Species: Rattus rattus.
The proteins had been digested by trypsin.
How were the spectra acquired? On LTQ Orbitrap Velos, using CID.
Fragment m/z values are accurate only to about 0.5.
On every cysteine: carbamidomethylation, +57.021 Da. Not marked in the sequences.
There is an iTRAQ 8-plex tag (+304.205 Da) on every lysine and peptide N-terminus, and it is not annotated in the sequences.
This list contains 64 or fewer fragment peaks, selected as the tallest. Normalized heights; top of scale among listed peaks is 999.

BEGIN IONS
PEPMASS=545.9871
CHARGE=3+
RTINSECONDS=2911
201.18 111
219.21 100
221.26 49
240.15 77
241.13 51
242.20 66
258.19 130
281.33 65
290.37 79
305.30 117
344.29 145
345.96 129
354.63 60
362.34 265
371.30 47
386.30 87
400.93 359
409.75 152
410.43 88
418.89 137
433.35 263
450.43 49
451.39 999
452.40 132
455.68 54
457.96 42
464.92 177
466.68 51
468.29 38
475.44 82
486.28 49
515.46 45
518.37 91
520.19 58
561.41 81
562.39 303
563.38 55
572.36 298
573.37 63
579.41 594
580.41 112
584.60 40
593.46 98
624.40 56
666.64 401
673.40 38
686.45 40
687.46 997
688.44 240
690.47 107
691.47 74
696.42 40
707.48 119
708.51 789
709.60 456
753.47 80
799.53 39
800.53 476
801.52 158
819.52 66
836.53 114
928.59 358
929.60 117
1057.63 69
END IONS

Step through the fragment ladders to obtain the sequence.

A neutral mass of 1634.939 Da follows from the precursor at m/z 545.9871 with charge 3+.

y-ion series, C-terminus onward, starting at 19.018 (water plus a proton):
y1 451.39: +432.37 = K(+304.21)
y2 579.41: +128.02 = Q
y3 708.51: +129.10 = E
y4 836.53: +128.02 = Q
Last y ion to whole peptide (MH+): 799.42 = an open gap

For the b series, read from the N-terminus and start from a proton (1.007):
b1 362.34: +361.33 = G with the terminal +304.21
b3 572.36: +210.02 = perhaps L/I + P (order unknown)
b4 687.46: +115.10 = D
b5 800.53: +113.07 = L/I
b6 928.59: +128.06 = Q
b7 1057.63: +129.04 = E
From the final b ion to the whole peptide (MH+ minus water): 560.31 = perhaps K(+304.21) + Q (order unknown)

What the steps support is G[210.02 Da]DLQEQK; they leave the rest open. Any L could be I.

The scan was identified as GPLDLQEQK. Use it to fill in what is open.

PL weighs 210.137, for the gap of 210.02.
Peptide mass: 1634.945 Da (calculated).

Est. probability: 0.99
Annotated peaks: y1+ (451.39), b4+ (687.46), y3+ (708.51), y2+ (579.41), b5+ (800.53), y3+ isotope (709.60), b5++ (400.93), b6+ (928.59), y2-NH3+ (562.39), b3+ (572.36), b1+ (362.34), y1-H2O+ (433.35), b4+ isotope (688.44), b6++ (464.92), b5+ isotope (801.52), y4-H2O++ (409.75), b4++ (344.29), y4++ (418.89), y1+ isotope (452.40), b6+ isotope (929.60), y4+ (836.53), y2+ isotope (580.41), y3-H2O+ (690.47), b8++ (593.46), y5++ (475.44), y2-H2O+ (561.41), y2++ (290.37), b7+ (1057.63), y4-NH3+ (819.52), b3+ isotope (573.37), y2-NH3+ isotope (563.38)